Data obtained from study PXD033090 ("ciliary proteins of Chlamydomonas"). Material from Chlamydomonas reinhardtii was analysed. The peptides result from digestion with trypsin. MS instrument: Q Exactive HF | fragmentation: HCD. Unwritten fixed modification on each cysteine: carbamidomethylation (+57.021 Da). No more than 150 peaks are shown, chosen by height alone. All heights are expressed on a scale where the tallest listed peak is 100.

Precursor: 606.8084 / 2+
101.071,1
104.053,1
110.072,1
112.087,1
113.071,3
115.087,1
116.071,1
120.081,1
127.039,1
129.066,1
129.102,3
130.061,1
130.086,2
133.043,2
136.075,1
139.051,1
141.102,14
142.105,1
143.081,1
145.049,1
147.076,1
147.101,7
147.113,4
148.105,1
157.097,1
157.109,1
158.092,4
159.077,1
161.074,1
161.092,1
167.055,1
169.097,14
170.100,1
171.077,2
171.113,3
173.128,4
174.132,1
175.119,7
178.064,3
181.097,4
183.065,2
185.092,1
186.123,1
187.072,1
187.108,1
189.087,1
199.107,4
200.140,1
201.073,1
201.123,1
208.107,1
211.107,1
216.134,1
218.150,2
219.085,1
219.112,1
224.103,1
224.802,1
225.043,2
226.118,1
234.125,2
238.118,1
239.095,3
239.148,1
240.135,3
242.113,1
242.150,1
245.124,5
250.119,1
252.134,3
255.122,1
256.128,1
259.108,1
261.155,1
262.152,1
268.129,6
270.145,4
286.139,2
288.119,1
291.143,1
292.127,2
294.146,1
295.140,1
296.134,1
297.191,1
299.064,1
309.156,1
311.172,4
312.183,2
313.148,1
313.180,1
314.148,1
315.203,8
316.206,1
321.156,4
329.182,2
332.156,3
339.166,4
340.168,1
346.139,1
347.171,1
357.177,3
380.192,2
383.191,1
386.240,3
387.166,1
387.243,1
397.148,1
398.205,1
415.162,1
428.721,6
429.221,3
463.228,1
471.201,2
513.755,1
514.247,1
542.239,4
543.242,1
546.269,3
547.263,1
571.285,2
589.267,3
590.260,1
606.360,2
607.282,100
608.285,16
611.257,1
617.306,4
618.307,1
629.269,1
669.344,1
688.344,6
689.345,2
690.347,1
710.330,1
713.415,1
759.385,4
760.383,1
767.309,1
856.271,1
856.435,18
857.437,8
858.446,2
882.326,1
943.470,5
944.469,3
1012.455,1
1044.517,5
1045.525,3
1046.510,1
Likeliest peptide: APTSPAAACAPAK (confidence 99%)
Calculated monoisotopic mass: 1211.5969 Da; Precursor mass error: +4.4 ppm; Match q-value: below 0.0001; From protein: Uncharacterized protein (CHLRE_14g632350v5, A0A2K3CYS9); Location: 18-30; Neutral mass: 1211.602 Da; Stretches of unproven order: none
Ions assigned: {"115.087": "AA-28 internal", "129.102": "y1-18", "130.086": "y1-17", "133.043": "Imm-C(cam)", "141.102": "a2", "142.105": "a2 isotope", "143.081": "AA internal", "147.113": "y1", "157.097": "SP-28 internal", "161.092": "TS-28 internal", "169.097": "b2", "170.100": "b2 isotope", "171.077": "TS-18 internal", "171.113": "PT-28 internal", "181.097": "PT-18 internal", "185.092": "SP internal", "189.087": "TS internal", "199.107": "PT internal", "200.140": "y2-18", "201.123": "y2-17", "218.150": "y2", "238.118": "SPA-18 internal", "240.135": "PAA internal", "242.150": "a3", "252.134": "b3-18", "256.128": "SPA internal", "268.129": "PTS-18 internal", "270.145": "b3", "286.139": "PTS internal", "297.191": "y3-18", "309.156": "y6^2+", "311.172": "PAAA internal", "315.203": "y3", "316.206": "y3 isotope", "329.182": "a4", "339.166": "b4-18", "340.168": "b4-18 isotope", "357.177": "b4", "380.192": "y8^2+", "383.191": "PTSP internal", "386.240": "y4", "387.243": "y4 isotope", "428.721": "y9^2+", "429.221": "y9^2+ isotope", "463.228": "y10-18^2+", "471.201": "PAAAC internal", "513.755": "y11-18^2+", "514.247": "y11-17^2+", "542.239": "PAAACA internal", "543.242": "PAAACA internal isotope", "546.269": "y5", "571.285": "y12^2+", "617.306": "y6", "618.307": "y6 isotope", "688.344": "y7", "689.345": "y7 isotope", "690.347": "y7 2nd isotope", "759.385": "y8", "760.383": "y8 isotope", "856.435": "y9", "857.437": "y9 isotope", "858.446": "y9 2nd isotope", "943.470": "y10", "944.469": "y10 isotope", "1044.517": "y11", "1045.525": "y11 isotope"}